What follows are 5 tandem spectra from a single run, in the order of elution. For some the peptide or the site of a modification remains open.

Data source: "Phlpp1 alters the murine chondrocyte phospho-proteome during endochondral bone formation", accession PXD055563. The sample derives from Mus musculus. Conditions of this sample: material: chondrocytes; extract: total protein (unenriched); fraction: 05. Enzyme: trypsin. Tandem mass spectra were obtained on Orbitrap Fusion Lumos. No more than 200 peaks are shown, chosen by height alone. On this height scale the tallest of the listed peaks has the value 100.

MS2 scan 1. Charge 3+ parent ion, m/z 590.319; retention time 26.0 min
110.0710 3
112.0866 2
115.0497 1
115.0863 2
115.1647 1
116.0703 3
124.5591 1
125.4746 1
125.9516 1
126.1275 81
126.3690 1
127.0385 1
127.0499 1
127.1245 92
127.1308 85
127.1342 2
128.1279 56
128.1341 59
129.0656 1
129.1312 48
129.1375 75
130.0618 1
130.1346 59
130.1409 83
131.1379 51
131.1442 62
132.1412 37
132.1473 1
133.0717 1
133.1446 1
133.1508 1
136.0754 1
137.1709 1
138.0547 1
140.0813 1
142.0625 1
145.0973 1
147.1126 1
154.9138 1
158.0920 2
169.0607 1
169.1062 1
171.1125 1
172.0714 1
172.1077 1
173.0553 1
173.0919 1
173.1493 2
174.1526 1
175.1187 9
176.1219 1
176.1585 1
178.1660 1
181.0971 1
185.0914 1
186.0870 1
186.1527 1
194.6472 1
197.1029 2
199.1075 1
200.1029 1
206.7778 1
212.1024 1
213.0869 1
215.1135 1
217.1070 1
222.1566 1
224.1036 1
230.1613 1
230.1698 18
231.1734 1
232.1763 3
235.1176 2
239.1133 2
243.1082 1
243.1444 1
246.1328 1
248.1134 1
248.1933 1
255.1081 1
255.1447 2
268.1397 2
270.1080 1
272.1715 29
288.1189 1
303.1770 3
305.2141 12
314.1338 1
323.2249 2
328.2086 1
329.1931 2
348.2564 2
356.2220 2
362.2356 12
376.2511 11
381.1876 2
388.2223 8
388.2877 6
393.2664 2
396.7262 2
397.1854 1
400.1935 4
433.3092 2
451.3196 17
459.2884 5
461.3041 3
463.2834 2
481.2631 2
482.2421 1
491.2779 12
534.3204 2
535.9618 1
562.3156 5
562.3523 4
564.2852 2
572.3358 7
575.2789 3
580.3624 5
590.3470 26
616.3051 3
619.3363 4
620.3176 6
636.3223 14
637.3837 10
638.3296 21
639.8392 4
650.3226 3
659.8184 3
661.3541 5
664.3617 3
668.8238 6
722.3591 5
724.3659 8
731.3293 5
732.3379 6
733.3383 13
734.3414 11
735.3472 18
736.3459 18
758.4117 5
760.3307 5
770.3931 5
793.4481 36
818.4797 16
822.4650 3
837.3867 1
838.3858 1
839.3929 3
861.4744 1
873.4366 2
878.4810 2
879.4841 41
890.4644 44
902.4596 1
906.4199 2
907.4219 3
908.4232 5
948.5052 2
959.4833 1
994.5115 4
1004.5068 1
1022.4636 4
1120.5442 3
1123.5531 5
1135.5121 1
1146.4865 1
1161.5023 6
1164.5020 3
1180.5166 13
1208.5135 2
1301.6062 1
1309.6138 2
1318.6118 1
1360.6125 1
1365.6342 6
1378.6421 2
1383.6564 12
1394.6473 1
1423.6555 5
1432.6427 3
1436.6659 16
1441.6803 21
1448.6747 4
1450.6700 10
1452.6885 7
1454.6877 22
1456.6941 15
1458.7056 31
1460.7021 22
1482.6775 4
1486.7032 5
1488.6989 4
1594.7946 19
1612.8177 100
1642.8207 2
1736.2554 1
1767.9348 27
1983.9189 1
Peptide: [TMTpro]-GEAGRN[Deamidated]GGQGEK[TMTpro]
Posterior probability: 99%
Runners-up: none
Formula: C60[13C]14H123N19[15N]4O26
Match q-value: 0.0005
From protein: Collagen, type IX, alpha 3 (Col9a3, A2ACT7)
Protein positions: 315-326
Organism: Mus musculus
Residues whose order the peaks leave open: none
Fragment matches:
112.0866 imm(R-NH3)
126.1275 tag reporter
127.1245 tag reporter
127.1308 tag reporter
127.1342 tag reporter
128.1279 tag reporter
128.1341 tag reporter
129.1312 tag reporter
129.1375 tag reporter
130.1346 tag reporter
130.1409 tag reporter
131.1379 tag reporter
131.1442 tag reporter
132.1412 tag reporter
132.1473 tag reporter
133.1446 tag reporter
133.1508 tag reporter
243.1082 internal GGQ
305.2141 tag ion
362.2356 b1
388.2223 b5²⁺
400.1935 internal AGRN[Deamidated]
433.3092 y1-H2O
451.3196 y1
463.2834 a2
491.2779 b2
534.3204 a3
562.3156 b3
562.3523 y2-H2O
580.3624 y2
619.3363 b4
637.3837 y3
639.8392 y10²⁺
659.8184 b11²⁺
758.4117 b5-NH3
822.4650 y5
861.4744 y6-H2O
873.4366 b6-NH3
879.4841 y6
890.4644 b6
994.5115 y7
1004.5068 b8
1301.6062 b11-NH3

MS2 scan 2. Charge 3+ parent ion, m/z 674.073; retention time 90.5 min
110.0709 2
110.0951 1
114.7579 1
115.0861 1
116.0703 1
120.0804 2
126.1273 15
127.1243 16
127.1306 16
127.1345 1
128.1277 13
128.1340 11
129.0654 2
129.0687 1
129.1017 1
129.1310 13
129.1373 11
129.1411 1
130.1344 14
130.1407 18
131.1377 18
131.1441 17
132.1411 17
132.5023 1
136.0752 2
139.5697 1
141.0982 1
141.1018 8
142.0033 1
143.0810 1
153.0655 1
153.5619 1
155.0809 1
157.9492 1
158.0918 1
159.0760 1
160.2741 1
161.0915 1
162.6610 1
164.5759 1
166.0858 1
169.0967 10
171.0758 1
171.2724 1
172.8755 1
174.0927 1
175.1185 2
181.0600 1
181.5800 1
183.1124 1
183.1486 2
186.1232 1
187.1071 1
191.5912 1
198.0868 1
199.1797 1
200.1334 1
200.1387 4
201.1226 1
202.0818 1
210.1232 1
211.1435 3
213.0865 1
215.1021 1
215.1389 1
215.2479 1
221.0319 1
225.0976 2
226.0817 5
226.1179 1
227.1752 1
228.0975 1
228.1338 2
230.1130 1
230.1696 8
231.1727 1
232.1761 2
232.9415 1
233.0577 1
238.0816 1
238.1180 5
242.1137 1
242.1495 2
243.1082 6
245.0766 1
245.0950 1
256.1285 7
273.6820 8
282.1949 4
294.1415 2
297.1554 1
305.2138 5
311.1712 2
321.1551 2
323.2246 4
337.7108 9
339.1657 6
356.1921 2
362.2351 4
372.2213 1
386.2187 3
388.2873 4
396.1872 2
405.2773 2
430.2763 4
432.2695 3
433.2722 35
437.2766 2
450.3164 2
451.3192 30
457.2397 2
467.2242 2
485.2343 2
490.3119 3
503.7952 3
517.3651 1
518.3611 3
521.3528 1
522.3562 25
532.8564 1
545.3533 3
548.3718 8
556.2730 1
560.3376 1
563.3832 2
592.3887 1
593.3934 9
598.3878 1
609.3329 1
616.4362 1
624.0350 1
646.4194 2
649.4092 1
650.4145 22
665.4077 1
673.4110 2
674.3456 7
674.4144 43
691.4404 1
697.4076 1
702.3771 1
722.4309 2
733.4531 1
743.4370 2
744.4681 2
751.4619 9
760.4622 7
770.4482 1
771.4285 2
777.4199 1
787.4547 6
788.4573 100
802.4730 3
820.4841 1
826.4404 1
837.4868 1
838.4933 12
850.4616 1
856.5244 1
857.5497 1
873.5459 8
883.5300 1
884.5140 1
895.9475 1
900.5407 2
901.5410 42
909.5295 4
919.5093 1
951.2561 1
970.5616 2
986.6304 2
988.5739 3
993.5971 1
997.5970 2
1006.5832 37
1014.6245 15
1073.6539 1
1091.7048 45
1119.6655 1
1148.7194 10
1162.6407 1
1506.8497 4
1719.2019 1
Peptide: no peptide assigned

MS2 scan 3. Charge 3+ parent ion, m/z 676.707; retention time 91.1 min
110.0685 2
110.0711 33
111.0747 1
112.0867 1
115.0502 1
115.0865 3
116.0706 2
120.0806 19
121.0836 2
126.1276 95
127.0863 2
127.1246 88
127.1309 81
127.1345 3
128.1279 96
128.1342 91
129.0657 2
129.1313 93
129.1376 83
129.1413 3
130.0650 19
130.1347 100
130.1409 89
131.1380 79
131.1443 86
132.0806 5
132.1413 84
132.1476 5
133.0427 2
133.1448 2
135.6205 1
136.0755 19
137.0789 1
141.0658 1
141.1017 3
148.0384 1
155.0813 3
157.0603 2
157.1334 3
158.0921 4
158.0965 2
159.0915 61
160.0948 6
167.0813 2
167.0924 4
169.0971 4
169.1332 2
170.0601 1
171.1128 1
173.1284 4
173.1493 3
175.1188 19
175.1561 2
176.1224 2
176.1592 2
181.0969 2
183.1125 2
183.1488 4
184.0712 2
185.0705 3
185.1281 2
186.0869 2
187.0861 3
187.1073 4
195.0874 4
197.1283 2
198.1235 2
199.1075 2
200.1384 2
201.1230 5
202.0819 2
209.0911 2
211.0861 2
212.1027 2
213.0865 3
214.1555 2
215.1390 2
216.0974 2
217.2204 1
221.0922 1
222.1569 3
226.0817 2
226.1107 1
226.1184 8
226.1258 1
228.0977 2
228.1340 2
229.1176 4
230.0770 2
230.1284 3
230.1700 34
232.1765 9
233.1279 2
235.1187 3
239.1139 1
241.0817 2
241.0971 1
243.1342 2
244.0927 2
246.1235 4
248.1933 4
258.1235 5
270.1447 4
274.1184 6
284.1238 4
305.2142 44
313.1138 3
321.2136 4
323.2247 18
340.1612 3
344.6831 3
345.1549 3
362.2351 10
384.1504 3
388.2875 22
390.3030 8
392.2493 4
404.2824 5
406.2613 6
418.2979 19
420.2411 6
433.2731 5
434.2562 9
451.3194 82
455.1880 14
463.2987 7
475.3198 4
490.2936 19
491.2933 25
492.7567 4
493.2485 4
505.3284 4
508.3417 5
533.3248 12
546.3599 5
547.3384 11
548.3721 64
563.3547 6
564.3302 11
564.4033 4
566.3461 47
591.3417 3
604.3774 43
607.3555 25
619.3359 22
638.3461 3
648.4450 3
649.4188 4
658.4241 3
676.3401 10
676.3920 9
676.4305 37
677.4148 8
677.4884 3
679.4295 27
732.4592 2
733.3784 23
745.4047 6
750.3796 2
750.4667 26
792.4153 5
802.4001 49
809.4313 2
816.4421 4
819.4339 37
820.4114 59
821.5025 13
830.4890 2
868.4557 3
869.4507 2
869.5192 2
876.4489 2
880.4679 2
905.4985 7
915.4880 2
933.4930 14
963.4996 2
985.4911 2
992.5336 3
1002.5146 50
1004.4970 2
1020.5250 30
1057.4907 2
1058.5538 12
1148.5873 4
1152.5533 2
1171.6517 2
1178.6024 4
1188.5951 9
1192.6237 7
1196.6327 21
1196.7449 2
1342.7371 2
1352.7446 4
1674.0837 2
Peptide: [TMTpro]-GQENSLSWAALDK[TMTpro] with an M+1 precursor
Posterior probability: 99%
Runners-up: none
Formula: C77[13C]14H145N19[15N]4O28
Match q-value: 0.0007
From protein: 5'-3' exoribonuclease 1 (Xrn1, P97789)
Protein positions: 392-404
Organism: Mus musculus
Residues whose order the peaks leave open: none
Fragment matches:
126.1276 tag reporter
127.1246 tag reporter
127.1309 tag reporter
127.1345 tag reporter
128.1279 tag reporter
128.1342 tag reporter
129.1313 tag reporter
129.1376 tag reporter
129.1413 tag reporter
130.1347 tag reporter
130.1409 tag reporter
131.1380 tag reporter
131.1443 tag reporter
132.1413 tag reporter
132.1476 tag reporter
133.1448 tag reporter
157.1334 internal AL-CO
159.0915 imm(W)
160.0948 imm(W) isotope
173.1284 internal SL-CO
183.1125 internal SL-H2O
184.0712 internal NS-H2O
185.1281 internal AL
201.1230 internal SL
202.0819 internal NS
216.0974 internal EN-CO
226.0817 internal EN-H2O
229.1176 internal LD
230.1284 internal WA-CO
244.0927 internal EN
246.1235 internal SW-CO
258.1235 internal WA
274.1184 internal SW
305.2142 tag ion
345.1549 internal SWA
362.2351 b1
451.3194 y1
490.2936 b2
566.3461 y2
591.3417 a3
619.3359 b3
679.4295 y3
732.4592 y4-H2O
733.3784 b4
750.4667 y4
792.4153 a5
802.4001 b5-H2O
820.4114 b5
821.5025 y5
905.4985 a6
915.4880 b6-H2O
933.4930 b6
992.5336 a7
1002.5146 b7-H2O
1020.5250 b7
1188.5951 b8-H2O

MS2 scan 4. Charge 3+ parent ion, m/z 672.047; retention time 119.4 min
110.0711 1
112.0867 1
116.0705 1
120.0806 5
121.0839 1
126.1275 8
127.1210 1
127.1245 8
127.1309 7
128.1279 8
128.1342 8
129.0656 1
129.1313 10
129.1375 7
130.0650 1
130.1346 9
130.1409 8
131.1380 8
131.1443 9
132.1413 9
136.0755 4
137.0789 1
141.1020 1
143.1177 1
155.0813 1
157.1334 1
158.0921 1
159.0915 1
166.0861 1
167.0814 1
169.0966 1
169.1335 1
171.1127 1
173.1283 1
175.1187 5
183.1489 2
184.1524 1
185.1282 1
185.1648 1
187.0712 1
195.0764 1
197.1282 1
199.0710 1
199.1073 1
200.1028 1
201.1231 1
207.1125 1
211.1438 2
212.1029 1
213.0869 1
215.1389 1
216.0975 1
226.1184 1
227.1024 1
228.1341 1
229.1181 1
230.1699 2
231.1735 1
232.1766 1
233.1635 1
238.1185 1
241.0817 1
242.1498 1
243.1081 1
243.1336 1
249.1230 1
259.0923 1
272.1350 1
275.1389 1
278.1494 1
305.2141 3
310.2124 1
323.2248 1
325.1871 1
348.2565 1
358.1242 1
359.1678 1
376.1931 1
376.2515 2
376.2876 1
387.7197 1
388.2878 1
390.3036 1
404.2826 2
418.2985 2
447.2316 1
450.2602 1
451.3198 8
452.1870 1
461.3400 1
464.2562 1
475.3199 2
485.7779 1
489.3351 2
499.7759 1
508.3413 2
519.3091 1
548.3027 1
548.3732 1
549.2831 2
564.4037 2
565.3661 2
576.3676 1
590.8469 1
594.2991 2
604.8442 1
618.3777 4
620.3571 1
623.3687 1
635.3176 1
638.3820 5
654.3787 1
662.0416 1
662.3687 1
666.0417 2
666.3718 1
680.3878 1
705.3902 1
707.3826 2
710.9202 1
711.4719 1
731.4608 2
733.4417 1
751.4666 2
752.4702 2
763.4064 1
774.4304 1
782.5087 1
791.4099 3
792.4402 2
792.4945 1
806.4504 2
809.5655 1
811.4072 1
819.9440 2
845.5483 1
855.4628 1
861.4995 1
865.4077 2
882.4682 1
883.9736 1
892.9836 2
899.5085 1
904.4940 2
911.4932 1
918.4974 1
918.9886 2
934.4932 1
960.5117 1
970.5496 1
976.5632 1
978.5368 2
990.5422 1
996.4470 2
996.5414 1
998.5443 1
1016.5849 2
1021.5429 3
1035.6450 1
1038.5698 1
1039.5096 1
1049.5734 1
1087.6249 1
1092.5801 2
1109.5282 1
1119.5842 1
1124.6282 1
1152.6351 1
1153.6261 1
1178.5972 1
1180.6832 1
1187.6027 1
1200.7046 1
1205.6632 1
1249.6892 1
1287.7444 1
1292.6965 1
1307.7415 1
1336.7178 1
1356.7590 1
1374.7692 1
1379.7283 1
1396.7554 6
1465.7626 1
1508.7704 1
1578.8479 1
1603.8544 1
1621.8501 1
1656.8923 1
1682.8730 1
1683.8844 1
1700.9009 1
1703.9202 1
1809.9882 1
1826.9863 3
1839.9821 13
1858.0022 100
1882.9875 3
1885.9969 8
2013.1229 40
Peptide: none found

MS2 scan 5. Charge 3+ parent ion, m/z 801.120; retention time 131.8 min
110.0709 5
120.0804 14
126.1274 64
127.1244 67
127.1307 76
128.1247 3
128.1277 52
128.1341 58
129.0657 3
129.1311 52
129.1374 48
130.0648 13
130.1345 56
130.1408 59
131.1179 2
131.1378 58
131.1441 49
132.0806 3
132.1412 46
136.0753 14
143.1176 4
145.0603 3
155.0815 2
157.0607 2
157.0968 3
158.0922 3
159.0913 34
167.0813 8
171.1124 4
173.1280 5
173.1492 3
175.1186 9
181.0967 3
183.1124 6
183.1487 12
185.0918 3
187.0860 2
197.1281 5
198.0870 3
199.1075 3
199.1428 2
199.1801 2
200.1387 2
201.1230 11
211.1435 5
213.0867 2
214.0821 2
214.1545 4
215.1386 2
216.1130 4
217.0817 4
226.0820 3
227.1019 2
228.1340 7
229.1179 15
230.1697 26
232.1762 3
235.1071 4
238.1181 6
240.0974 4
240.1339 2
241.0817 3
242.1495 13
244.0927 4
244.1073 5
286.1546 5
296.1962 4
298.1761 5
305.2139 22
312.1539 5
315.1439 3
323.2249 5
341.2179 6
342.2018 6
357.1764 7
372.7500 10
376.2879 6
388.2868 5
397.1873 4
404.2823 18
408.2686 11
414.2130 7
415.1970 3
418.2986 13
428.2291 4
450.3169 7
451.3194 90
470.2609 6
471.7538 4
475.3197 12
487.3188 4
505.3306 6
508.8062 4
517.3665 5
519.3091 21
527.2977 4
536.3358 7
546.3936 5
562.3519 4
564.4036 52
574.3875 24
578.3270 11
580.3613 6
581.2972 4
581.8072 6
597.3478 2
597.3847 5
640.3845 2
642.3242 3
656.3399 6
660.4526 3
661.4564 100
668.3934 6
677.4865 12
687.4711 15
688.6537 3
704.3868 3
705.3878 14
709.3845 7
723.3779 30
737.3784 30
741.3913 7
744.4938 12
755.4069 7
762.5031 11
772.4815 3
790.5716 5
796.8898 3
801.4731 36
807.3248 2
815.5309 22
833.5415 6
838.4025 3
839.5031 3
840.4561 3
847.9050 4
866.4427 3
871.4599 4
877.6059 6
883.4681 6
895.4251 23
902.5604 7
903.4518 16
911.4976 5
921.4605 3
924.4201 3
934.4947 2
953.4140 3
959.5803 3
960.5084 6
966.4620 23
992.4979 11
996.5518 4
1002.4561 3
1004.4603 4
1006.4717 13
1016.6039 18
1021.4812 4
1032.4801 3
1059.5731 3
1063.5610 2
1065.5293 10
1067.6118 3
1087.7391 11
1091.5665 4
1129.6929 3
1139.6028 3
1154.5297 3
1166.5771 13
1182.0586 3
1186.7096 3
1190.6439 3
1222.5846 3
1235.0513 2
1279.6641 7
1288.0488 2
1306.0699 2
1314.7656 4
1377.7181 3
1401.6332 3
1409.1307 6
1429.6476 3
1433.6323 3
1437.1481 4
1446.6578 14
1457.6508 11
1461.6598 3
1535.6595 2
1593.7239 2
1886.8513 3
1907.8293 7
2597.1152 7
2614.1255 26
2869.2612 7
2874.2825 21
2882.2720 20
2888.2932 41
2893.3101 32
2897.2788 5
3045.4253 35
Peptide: LDLQWVQILSEGWATPLK[TMTpro]
Posterior probability: 99%
Runners-up: none
Formula: C107[13C]7H178N24[15N]2O30
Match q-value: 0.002
Residues whose order the peaks leave open: L1-D2, L9-W13
Fragment matches:
126.1274 tag reporter
127.1244 tag reporter
127.1307 tag reporter
128.1247 tag reporter
128.1277 tag reporter
128.1341 tag reporter
129.1311 tag reporter
129.1374 tag reporter
130.1345 tag reporter
130.1408 tag reporter
131.1378 tag reporter
131.1441 tag reporter
132.1412 tag reporter
159.0913 imm(W)
201.1230 a2
229.1179 b2
305.2139 tag ion
315.1439 internal GWA
341.2179 internal VQI
342.2018 b3
357.1764 internal DLQ
372.7500 y4-H2O²⁺
408.2686 y5-H2O²⁺
414.2130 internal QWV
428.2291 internal LQW
451.3194 y1
470.2609 b4
527.2977 internal LQWV
546.3936 y2-H2O
564.4036 y2
656.3399 b5
661.4564 y3
744.4938 y4-H2O
755.4069 b6
762.5031 y4
815.5309 y5-H2O
833.5415 y5
866.4427 b7-NH3
883.4681 b7
996.5518 b8